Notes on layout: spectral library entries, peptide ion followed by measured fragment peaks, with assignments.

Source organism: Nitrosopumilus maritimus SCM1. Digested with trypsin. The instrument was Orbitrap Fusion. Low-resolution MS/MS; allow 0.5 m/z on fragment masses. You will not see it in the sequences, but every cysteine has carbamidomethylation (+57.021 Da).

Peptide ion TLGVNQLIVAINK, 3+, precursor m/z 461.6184
    120.1,8.6
    129.1,34.5 <y1-H2O>
    130.1,10.6
    136.1,11.9
    147.1,17.8 <y1>
    157.1,11.5
    171.2,8.6
    185.2,15.7
    187.2,79.8 <a2>
    188.2,10.4
    199.2,8.8
    209.1,7.0
    213.2,13.7
    215.2,24.3 <b2>
    226.1,25.0
    228.2,6.3
    243.2,27.4 <y2-H2O or b5²⁺>
    244.2,15.1
    251.7,7.3
    261.2,73.6 <y2>
    262.2,11.6
    271.2,6.7
    272.2,16.8 <b3>
    284.2,25.8
    299.2,7.3
    339.2,9.3
    341.1,28.5
    343.3,11.3 <a4>
    356.3,11.4 <y3-H2O>
    357.2,6.6
    358.7,6.5
    359.0,33.1
    369.3,6.8
    371.3,13.3 <b4>
    374.3,29.3 <y3>
    375.3,6.8 <y3 isotope>
    397.3,8.9
    398.3,6.7
    399.2,9.6
    429.1,42.2
    439.3,6.4
    445.3,68.5 <y4>
    446.3,15.4 <y4 isotope>
    467.3,10.9 <b5-H2O>
    478.2,6.8
    485.3,10.6 <b5>
    502.4,20.9
    512.3,8.9
    544.4,100.0 <y5>
    545.4,31.5 <y5 isotope>
    578.3,9.8
    579.3,9.9
    595.4,15.4 <b6-H2O>
    596.4,25.6
    597.4,11.0
    613.3,37.8 <b6>
    614.3,18.3 <b6 isotope>
    657.5,75.3 <y6>
    658.5,32.5 <y6 isotope>
    708.5,10.0 <b7-H2O>
    709.4,12.6
    726.5,13.6 <b7>
    770.5,14.1 <y7>
    771.6,6.7 <y7 isotope>
Confidence: high, 99%

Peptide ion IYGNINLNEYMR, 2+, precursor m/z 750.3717
    136.1,53.2 <imm. Y>
    172.1,7.3
    175.2,9.9 <y1>
    183.2,9.5
    221.1,28.4
    222.1,7.6
    245.1,10.6
    249.2,76.8 <a2>
    250.2,11.5
    277.1,22.2 <b2>
    282.2,9.8
    285.2,7.5
    306.2,10.5 <y2 or a3>
    334.2,11.6 <b3>
    335.2,15.5
    395.4,6.5
    403.2,10.4
    408.1,14.4
    420.2,11.4 <a4>
    448.3,14.4 <b4>
    469.3,14.8 <y3>
    475.2,7.2
    516.3,8.2
    545.3,6.2
    598.3,8.5 <y4>
    613.3,6.2
    675.4,6.3 <b6>
    685.8,6.3
    701.5,7.1
    712.4,38.3 <y5>
    713.4,13.8 <y5 isotope>
    718.4,7.2
    771.4,7.6 <b7-NH3>
    825.5,27.8 <y6>
    826.4,7.6 <y6 isotope>
    865.5,20.5
    872.5,19.0
    913.4,6.3
    922.5,9.3 <y7-NH3>
    939.5,100.0 <y7>
    940.5,35.9 <y7 isotope>
    950.5,7.3
    978.6,19.2
    979.6,13.8
    985.6,9.6
    986.6,6.1
    1012.5,8.2
    1052.6,30.3 <y8>
    1053.6,12.2 <y8 isotope>
    1087.6,10.5
    1111.6,7.8
    1166.6,13.5 <y9>
    1167.6,7.5 <y9 isotope>
    1169.7,9.8
    1206.6,10.7 <y10-NH3>
    1207.6,7.0 <y10-NH3 isotope>
    1223.6,98.7 <y10>
    1224.6,54.2 <y10 isotope>
    1234.6,6.0
    1250.6,10.4
    1251.6,6.7
    1379.8,14.3
    1386.7,15.7 <y11>
    1387.7,7.8 <y11 isotope>
Confidence: high, 99%

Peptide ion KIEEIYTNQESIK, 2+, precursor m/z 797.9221
    129.1,100.0 <y1-H2O>
    130.0,24.1
    147.1,24.0 <y1>
    197.2,28.2
    213.1,33.3
    217.1,16.6
    243.1,24.8 <y2-NH3>
    244.2,21.7
    259.1,21.4
    260.1,45.3 <y2>
    286.2,20.6
    334.1,21.6
    347.2,17.9 <y3>
    359.2,19.1
    371.2,32.1 <b3>
    419.2,16.8
    473.3,21.9
    483.2,18.0 <b4-NH3>
    494.6,17.9
    500.2,26.8 <b4>
    532.3,17.0
    560.2,18.7
    570.3,21.2
    571.4,26.9
    585.4,17.3 <a5>
    586.4,18.3 <y5-H2O>
    604.3,17.6 <y5>
    613.3,29.8 <b5>
    625.5,23.6
    636.4,18.8
    672.2,21.0
    718.4,30.0 <y6>
    728.3,17.0
    746.4,35.4
    749.4,29.2
    752.5,17.5
    758.5,19.2 <b6-H2O>
    769.5,23.6
    780.4,38.1
    781.4,35.5
    789.5,26.6
    789.9,37.8
    819.5,38.9 <y7>
    820.0,17.1
    861.5,46.2
    862.5,19.2
    982.5,92.2 <y8>
    983.5,38.0 <y8 isotope>
    1019.5,25.5
    1023.5,18.0
    1095.7,39.6 <y9>
    1096.7,27.3 <y9 isotope>
    1097.5,17.0
    1224.7,22.3 <y10>
    1225.7,38.2
    1272.6,20.4
    1318.7,17.0
    1319.6,18.3
    1336.7,34.3 <y11-NH3>
    1353.7,59.1 <y11>
    1354.7,53.6 <y11 isotope>
    1355.7,23.9
    1466.7,16.9 <y12>
    1467.8,31.5
Confidence: high, 99%

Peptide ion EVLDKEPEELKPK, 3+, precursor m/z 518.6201
    129.2,78.1 <y1-H2O>
    130.2,13.1
    147.2,15.1 <y1>
    183.2,94.2
    184.2,10.2
    201.2,100.0 <a2>
    202.2,11.0
    211.2,15.6 <b2-H2O>
    226.2,31.6 <y2-H2O>
    227.2,13.5
    229.2,32.3 <b2>
    240.2,12.6
    243.3,11.1 <y4²⁺>
    244.2,95.0 <y2>
    245.3,13.1
    298.8,10.3
    355.3,14.2 <y3-NH3>
    356.2,16.2
    357.3,16.7
    372.3,26.3 <y3>
    373.3,34.1
    420.8,29.2 <y7²⁺>
    421.3,16.8
    437.0,9.5
    442.6,17.7
    443.0,20.8
    468.3,15.6 <y4-NH3>
    469.3,19.7
    476.3,9.3
    485.4,30.9 <y4>
    486.4,46.9
    487.3,10.7
    512.8,43.5 <p-H2O³⁺>
    513.4,14.3
    549.4,31.3 <y9²⁺>
    549.9,23.5
    597.4,26.2 <y5-NH3>
    597.9,20.2 <y10-H2O²⁺>
    598.4,25.8
    606.9,50.6 <y10²⁺>
    607.3,41.7
    607.9,11.5
    614.5,37.8 <y5>
    615.5,13.5 <y5 isotope>
    654.4,15.7 <y11-H2O²⁺>
    654.9,13.9
    663.5,66.1 <y11²⁺>
    663.9,62.8
    664.4,21.0
    678.4,12.9
    696.4,51.8
    697.4,20.1
    725.5,9.3 <y6-H2O>
    743.5,14.7 <y6>
    775.5,12.1
    822.5,9.5 <y7-H2O>
    840.5,93.3 <y7>
    841.5,55.5 <y7 isotope>
    842.5,12.9
    922.5,12.3 <b8-H2O>
    951.6,9.9 <y8-H2O>
    969.6,31.9 <y8>
    970.6,14.5 <y8 isotope>
    1082.6,9.2
Confidence: high, 99%

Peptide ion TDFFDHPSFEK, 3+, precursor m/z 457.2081
    120.1,94.1 <imm. F>
    121.2,8.3
    127.0,9.7
    129.1,56.2 <y1-H2O>
    130.1,27.9
    145.1,13.8
    147.1,31.2 <y1>
    159.1,100.0
    160.1,8.4
    171.1,31.8
    173.1,7.3
    175.1,8.0
    185.1,12.5
    187.2,11.2
    189.1,26.4 <a2>
    217.1,32.4 <b2>
    225.2,8.2
    230.1,22.5
    235.1,37.2
    240.1,8.7
    253.1,13.9
    258.2,25.5 <y2-H2O>
    263.1,10.8
    267.2,17.1
    276.2,24.9 <y2>
    277.1,8.7
    304.2,9.0 <y5²⁺>
    314.1,7.3 <b5²⁺>
    372.7,14.4 <y6²⁺>
    400.2,10.0
    430.2,8.4 <y7²⁺>
    461.3,13.1
    480.2,8.3
    503.8,12.3 <y8²⁺>
    504.2,13.8
    510.3,10.1 <y4>
    519.3,9.1
    520.2,7.4
    534.3,8.4
    551.3,11.5
    577.3,21.5 <y9²⁺>
    577.8,23.9
    578.4,7.5
    582.9,7.3
    591.3,27.4
    591.9,21.2
    592.4,10.2
    607.4,66.7 <y5>
    608.3,29.9 <y5 isotope>
    631.4,9.8
    634.8,13.1 <y10²⁺>
    635.3,14.1
    641.4,15.3
    702.5,14.0
    726.4,11.1 <y6-H2O>
    744.4,12.8 <y6>
    807.5,11.6
    839.5,18.4
    859.5,26.0 <y7>
    860.4,17.1
    861.4,7.9
    906.5,8.2
    1006.5,13.2 <y8>
    1007.5,11.0
Confidence: high, 99%